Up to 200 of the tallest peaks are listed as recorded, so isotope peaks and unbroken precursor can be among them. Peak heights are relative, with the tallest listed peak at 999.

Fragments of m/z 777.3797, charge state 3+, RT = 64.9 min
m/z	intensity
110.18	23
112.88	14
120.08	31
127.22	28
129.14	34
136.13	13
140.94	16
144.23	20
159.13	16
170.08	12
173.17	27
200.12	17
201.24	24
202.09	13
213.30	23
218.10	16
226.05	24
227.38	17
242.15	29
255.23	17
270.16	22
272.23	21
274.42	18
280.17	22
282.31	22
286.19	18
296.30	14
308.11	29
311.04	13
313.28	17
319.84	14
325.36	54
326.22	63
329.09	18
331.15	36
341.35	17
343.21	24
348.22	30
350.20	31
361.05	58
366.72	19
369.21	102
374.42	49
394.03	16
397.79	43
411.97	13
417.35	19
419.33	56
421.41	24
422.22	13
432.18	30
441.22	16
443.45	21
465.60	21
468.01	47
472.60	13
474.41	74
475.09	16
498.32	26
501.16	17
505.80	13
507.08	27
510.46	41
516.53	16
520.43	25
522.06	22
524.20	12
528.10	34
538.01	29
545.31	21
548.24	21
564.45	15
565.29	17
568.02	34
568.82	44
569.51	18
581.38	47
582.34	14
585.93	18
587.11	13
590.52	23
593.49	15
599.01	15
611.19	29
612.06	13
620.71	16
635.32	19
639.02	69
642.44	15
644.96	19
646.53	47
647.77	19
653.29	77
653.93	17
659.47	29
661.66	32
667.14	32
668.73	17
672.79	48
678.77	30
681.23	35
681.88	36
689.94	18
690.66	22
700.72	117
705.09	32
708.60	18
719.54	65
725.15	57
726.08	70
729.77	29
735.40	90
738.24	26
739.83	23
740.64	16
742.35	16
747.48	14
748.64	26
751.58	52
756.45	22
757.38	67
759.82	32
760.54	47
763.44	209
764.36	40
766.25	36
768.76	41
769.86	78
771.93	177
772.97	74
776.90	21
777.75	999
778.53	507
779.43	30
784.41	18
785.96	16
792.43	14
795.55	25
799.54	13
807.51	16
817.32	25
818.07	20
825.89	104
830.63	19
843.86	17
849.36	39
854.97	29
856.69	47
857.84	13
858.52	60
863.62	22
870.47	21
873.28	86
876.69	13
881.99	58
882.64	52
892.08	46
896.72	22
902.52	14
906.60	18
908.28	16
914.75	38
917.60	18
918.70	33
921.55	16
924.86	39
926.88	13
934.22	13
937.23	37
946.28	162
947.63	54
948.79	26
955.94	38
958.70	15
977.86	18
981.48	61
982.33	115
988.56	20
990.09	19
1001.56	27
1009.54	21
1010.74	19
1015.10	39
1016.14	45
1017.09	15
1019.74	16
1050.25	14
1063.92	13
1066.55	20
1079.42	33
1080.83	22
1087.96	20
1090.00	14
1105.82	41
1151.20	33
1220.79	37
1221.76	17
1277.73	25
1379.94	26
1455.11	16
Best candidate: (+43.01)-MGHAGAIISATGDSAAEKAEIMR
ID confidence: possible, 60%
Next best: n/a
Precursor neutral mass: 2329.117 Da
Peaks accounted for: y19^2+ (946.28), y21^3+ (700.72), y16^2+ (825.89), b3 (369.21), y17-H2O^2+ or y17-NH3^2+ (873.28), y8^2+ (474.41), y12^2+ (639.02), y20^2+ (981.48), y17^2+ (881.99), y3 (419.33), b18^2+ (856.69), b19^2+ (892.08), b7 (681.23), y12 (1277.73), imm H (110.18), y4 (548.24), y18^2+ (917.60), y13^2+ (689.94), b9^2+ (441.22), b17^2+ (792.43), y6 (747.48), y21^2+ (1050.25)

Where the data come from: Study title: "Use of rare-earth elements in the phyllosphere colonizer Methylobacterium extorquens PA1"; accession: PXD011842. Biological source: Methylorubrum extorquens PA1. Sample details: strain: PA1; material: bacterial cells. The protease used was trypsin. Instrument: Orbitrap Fusion; fragmentation: HCD. Fragments were measured at unit resolution, so match them within 0.5 m/z.